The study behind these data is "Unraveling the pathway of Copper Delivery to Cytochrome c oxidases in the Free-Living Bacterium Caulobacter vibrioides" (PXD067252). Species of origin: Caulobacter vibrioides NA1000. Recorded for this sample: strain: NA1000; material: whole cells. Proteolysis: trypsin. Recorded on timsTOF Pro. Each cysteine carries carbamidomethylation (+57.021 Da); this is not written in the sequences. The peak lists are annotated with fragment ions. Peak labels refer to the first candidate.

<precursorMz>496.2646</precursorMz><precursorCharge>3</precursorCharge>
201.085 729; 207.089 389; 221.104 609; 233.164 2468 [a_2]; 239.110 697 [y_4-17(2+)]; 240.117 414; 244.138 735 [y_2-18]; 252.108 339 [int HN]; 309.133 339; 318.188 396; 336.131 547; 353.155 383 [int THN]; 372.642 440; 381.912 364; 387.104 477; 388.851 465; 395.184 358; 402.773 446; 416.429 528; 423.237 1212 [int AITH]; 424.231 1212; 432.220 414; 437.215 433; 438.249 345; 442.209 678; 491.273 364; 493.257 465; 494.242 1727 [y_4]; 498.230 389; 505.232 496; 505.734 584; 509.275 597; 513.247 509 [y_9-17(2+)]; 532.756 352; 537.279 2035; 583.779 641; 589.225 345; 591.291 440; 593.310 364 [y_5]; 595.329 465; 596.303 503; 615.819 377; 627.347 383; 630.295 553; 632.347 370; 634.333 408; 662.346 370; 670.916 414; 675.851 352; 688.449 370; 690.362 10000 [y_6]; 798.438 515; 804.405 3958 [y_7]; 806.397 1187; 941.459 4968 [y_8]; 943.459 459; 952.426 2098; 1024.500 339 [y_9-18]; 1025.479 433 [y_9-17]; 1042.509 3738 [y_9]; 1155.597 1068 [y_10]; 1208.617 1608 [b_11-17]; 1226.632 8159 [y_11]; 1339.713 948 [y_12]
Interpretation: FIAITHNPVTMSR
Probability: 0.99
PTMs: none
Formula: C66H107N19O18S
Theoretical neutral mass: 1485.7762 Da
Protein: Chromosome partition protein Smc (smc, B8GZ28)
Observed mass: 1485.772 Da
Order not shown by the fragments: T10-R13